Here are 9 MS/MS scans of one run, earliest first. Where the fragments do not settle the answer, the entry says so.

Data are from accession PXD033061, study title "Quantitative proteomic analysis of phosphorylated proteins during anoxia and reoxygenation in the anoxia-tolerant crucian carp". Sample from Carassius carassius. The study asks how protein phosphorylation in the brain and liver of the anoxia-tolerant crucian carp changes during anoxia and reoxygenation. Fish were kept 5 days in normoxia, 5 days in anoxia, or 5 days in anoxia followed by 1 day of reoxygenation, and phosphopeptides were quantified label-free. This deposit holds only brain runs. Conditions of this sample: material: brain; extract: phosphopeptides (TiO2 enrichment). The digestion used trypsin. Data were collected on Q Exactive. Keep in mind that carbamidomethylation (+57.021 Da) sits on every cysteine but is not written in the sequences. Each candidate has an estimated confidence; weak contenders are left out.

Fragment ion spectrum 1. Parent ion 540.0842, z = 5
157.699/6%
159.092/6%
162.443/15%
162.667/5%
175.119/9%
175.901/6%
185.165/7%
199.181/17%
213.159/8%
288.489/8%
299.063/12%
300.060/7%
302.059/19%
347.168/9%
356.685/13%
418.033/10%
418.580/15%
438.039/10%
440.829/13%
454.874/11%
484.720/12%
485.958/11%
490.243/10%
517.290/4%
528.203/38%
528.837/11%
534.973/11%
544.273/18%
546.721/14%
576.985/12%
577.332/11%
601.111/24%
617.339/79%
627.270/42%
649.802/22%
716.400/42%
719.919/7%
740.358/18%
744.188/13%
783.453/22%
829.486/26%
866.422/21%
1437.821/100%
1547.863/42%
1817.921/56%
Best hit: TSSHDVLNNYQQRPQVLVGHYIK
Confidence: 0.90
Chemical formula: C119H186N36O36; Matched intensity: 48%
Fragment ions: 617.339 [y5]; 716.400 [y6]; 829.486 [y7]; 577.332 [y10^2]; 1437.821 [y12]; 783.453 [y13^2]; 576.985 [y14^3]; 528.203 [b5]; 627.270 [b6]; 740.358 [b7]; 484.720 [b9^2]; 185.165 [int(VL-28)]; 213.159 [int(VL)]

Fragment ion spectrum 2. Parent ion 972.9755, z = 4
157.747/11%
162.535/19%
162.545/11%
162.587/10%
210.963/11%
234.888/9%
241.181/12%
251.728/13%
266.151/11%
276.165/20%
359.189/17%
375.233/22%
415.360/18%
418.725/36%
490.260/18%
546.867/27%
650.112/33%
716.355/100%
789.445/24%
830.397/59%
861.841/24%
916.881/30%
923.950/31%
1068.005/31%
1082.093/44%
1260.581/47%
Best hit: AKLNSASSHLILENVGESDEGVYTITSNQNPEDVTR isolated at M+1
Confidence: 0.35
Alternatives: AKLNSASSHLILEN[+0.9840]VGESDEGVYTITSNQNPEDVTR (prob. 0.15); AKLN[+0.9840]SASSHLILENVGESDEGVYTITSNQNPEDVTR (prob. 0.10)
A deamidated peptide is hard to tell from a heavier isotope of the unmodified one.
Fragment ions for the leading candidate: 276.165 [y2]; 375.233 [y3]; 490.260 [y4]; 716.355 [y6]; 830.397 [y7]; 1260.581 [y11]; 1068.005 [b21-17^2]

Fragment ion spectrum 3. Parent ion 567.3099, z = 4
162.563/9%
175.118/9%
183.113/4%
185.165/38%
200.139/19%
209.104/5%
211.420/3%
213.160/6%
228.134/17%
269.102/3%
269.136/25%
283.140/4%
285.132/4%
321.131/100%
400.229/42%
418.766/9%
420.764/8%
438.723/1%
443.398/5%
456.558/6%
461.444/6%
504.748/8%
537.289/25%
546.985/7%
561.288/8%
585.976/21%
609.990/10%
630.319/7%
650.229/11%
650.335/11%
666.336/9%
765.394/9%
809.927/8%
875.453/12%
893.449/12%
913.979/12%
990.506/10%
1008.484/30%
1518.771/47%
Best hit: VLNIAHVLFHLDQVEHPQR isolated at M+1
Confidence: 0.65
Alternatives: VLN[+0.9840]IAHVLFHLDQVEHPQR (prob. 0.30)
A deamidated peptide is hard to tell from a heavier isotope of the unmodified one.
Fragment ions for the leading candidate: 175.118 [y1]; 400.229 [y3]; 537.289 [y4]; 666.336 [y5]; 765.394 [y6]; 893.449 [y7]; 1008.484 [y8]; 504.748 [y8^2]; 561.288 [y9^2]; 1518.771 [y12]; 213.160 [b2]; 875.453 [y7-18]; 438.723 [y7-17^2]; 185.165 [a2]; 200.139 [int(LN-28)]; 209.104 [int(AH)]; 228.134 [int(LN)]; 285.132 [int(FH)]

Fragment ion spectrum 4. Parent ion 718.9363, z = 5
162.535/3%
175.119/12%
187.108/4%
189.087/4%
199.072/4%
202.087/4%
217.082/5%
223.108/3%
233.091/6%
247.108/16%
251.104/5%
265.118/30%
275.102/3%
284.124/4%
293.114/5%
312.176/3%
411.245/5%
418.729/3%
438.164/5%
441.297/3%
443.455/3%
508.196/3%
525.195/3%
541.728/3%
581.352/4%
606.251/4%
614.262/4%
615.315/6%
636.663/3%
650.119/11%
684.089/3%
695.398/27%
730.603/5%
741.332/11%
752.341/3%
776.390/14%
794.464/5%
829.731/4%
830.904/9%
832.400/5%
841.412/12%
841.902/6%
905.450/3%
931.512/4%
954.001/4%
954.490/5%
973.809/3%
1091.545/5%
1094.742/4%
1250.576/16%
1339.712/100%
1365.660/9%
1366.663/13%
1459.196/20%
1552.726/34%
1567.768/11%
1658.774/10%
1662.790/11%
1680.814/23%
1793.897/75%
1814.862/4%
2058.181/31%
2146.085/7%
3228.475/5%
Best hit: EYYSEADASHCIQQILESVHHCHVNGIVHR isolated at M+2
Confidence: 0.98
Chemical formula: C153H230N48O49S2; Matched intensity: 48%
Fragment ions: 175.119 [y1]; 312.176 [y2]; 411.245 [y3]; 581.352 [y5]; 695.398 [y6]; 794.464 [y7]; 931.512 [y8]; 1091.545 [y9]; 1365.660 [y11]; 776.390 [y13^2]; 1680.814 [y14]; 1793.897 [y15]; 954.001 [y16^2]; 1459.196 [y25^2]; 293.114 [b2]; 1662.790 [y14-18]; 832.400 [y14-17^2]; 2146.085 [y18-17]; 275.102 [b2-18]; 438.164 [b3-18]; 525.195 [b4-18]; 265.118 [a2]; 187.108 [int(SV)]; 189.087 [int(SE-28)]; 199.072 [int(SE-18)]; 217.082 [int(SE)]; 223.108 [int(YS-28)]; 233.091 [int(YS-18)]; 251.104 [int(YS)]; 1366.663 [y11 iso1]

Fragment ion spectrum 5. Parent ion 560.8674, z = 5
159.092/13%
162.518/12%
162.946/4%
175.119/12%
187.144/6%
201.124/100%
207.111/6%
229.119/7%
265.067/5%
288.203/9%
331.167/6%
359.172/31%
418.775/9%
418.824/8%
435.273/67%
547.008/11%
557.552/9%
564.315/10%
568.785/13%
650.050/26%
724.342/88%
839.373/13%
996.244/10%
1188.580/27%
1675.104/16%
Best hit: DIFSQTTVHHHIPFNWDCEFIR isolated at M+1
Confidence: 0.90
Chemical formula: C128H179N35O35S; Matched intensity: 68%
Fragment ions: 175.119 [y1]; 288.203 [y2]; 435.273 [y3]; 564.315 [y4]; 724.342 [y5]; 839.373 [y6]; 229.119 [b2]; 201.124 [a2]; 359.172 [int(PFN)]; 159.092 [imm. W]

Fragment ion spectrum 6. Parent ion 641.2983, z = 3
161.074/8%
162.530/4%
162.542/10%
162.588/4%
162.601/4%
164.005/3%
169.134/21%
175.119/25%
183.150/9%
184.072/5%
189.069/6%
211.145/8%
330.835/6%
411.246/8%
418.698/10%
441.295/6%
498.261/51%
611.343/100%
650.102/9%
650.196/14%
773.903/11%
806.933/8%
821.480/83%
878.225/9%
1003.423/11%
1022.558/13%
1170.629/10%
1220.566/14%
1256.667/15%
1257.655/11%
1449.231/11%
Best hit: GMGGS[+79.9663]PVSFSNPILWHR
Confidence: 0.90
Chemical formula: C83H125N24O25PS; Matched intensity: 66%
Fragment ions: 175.119 [y1]; 498.261 [y3]; 611.343 [y4]; 821.480 [y6]; 411.246 [y6^2]; 1022.558 [y8]; 1256.667 [y10]; 189.069 [b2]; 1003.423 [b11-98]; 161.074 [a2]; 183.150 [int(PI-28)]; 211.145 [int(PI)]

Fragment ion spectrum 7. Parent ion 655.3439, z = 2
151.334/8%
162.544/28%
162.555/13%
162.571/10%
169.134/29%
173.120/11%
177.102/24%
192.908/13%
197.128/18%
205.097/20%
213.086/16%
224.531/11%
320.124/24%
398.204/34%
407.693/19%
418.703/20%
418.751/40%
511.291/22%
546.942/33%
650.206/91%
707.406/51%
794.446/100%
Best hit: GFDPVSPVLHEL
Confidence: 0.99
Chemical formula: C61H92N14O18; Matched intensity: 53%
Fragment ions: 398.204 [y3]; 511.291 [y4]; 707.406 [y6]; 794.446 [y7]; 205.097 [b2]; 320.124 [b3]; 177.102 [a2]; 169.134 [int(PV-28)]; 197.128 [int(PV)]; 213.086 [int(DP)]

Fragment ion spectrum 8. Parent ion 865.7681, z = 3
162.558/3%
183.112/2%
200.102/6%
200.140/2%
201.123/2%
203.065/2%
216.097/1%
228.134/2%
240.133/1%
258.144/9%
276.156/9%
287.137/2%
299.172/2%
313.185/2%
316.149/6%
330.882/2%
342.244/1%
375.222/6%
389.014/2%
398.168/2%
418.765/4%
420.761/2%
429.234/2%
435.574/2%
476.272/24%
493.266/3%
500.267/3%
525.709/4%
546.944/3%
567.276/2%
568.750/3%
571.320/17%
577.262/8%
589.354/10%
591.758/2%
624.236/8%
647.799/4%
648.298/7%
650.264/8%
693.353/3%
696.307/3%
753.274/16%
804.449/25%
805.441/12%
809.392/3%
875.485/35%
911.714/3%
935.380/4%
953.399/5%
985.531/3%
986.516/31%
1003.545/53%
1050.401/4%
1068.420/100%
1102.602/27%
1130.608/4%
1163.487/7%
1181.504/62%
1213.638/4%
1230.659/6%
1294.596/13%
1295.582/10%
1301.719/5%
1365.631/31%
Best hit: N[+0.9840]NHQEEISDLLAQVQASQITVEK
Confidence: 0.75
Alternatives: NN[+0.9840]HQEEISDLLAQVQASQITVEK (prob. 0.20)
The site of the modification is ambiguous.
Fragment ions for the leading candidate: 276.156 [y2]; 375.222 [y3]; 476.272 [y4]; 589.354 [y5]; 804.449 [y7]; 875.485 [y8]; 1003.545 [y9]; 1102.602 [y10]; 1230.659 [y11]; 1301.719 [y12]; 986.516 [y18^2]; 624.236 [b5]; 753.274 [b6]; 953.399 [b8]; 1068.420 [b9]; 1181.504 [b10]; 1294.596 [b11]; 647.799 [b11^2]; 1365.631 [b12]; 258.144 [y2-18]; 429.234 [y8-18^2]; 985.531 [y9-18]; 493.266 [y9-18^2]; 1213.638 [y11-17]; 935.380 [b8-18]; 1050.401 [b9-18]; 525.709 [b9-18^2]; 1163.487 [b10-18]; 183.112 [int(IS-18)]; 200.102 [int(AQ)]; 200.140 [int(QV-28)]; 201.123 [int(IS)]; 203.065 [int(SD)]; 216.097 [int(SQ)]; 228.134 [int(QV)]; 287.137 [int(QAS)]; 299.172 [int(AQV)]; 313.185 [int(LAQ)]; 316.149 [int(ISD)]

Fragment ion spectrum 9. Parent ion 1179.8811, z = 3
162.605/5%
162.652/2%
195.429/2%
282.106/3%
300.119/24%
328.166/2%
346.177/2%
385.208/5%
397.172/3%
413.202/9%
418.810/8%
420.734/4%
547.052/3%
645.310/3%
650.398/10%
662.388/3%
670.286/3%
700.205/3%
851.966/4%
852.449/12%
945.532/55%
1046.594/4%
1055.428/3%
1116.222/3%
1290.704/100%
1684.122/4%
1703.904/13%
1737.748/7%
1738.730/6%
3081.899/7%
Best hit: DTS[+79.9663]AGVFGDRWSDEAGISSDLPFTPSVSTVISR isolated at M+1
Confidence: 0.15
Alternatives: DTSAGVFGDRWSDEAGISS[+79.9663]DLPFTPSVSTVISR isolated at M+1 (prob. 0.15); DTSAGVFGDRWSDEAGIS[+79.9663]SDLPFTPSVSTVISR isolated at M+1 (prob. 0.15); DTSAGVFGDRWS[+79.9663]DEAGISSDLPFTPSVSTVISR isolated at M+1 (prob. 0.10)
The site of the modification is ambiguous.
Fragment ions for the leading candidate: 662.388 [y6]; 945.532 [y9]; 1046.594 [y10]; 1290.704 [y12]; 328.166 [int(PFT-18)]; 346.177 [int(PFT)]; 385.208 [int(TPSV)]; 413.202 [int(SDLP)]